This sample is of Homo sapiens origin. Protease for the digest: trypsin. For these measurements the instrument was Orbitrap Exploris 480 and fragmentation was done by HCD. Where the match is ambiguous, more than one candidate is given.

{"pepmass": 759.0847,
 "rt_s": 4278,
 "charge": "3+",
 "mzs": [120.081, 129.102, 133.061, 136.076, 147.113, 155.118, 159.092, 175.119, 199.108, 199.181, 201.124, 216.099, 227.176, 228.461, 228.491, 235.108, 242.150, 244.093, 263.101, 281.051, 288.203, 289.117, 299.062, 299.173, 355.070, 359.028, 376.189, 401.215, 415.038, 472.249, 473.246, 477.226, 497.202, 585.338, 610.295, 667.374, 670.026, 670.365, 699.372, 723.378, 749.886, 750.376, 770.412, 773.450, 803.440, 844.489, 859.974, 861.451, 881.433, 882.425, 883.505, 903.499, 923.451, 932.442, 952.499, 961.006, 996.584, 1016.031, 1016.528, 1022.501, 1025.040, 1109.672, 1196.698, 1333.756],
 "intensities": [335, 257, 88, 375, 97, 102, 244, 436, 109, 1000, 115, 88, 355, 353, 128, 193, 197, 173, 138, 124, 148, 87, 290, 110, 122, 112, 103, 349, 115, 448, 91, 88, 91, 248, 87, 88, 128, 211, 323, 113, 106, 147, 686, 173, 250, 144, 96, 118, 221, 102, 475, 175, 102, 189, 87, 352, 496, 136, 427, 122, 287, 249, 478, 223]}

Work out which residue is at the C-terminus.
Arginine (R).

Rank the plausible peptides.
LLQDSLGGSAHSILIANIAPER [confident]

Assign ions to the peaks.
175.119: y1, 401.215: y3, 472.249: y4, 585.338: y5, 699.372: y6, 770.412: y7, 883.505: y8, 996.584: y9, 1109.672: y10, 1196.698: y11, 1333.756: y12, 667.374: y12²⁺, 803.440: y16²⁺, 859.974: y17²⁺, 903.499: y18²⁺, 961.006: y19²⁺, 1025.040: y20²⁺, 227.176: b2, 670.365: b6, 952.499: y19-NH3²⁺, 1016.031: y20-H2O²⁺, 1016.528: y20-NH3²⁺, 199.181: a2, 201.124: int. SL, 216.099: int. GSA, 242.150: int. LQ, 244.093: int. QD, 299.173: int. IAN

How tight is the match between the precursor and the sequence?
The m/z calculates to 759.0850, so the error is -0.4 ppm.

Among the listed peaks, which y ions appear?
y1, y3, y4, y5, y6, y7, y8, y9, y10, y11, y12, y16, y17, y18, y19 and y20.

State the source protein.
Kinesin-like protein KIF22 (KIF22, Q14807), residues 328 to 349.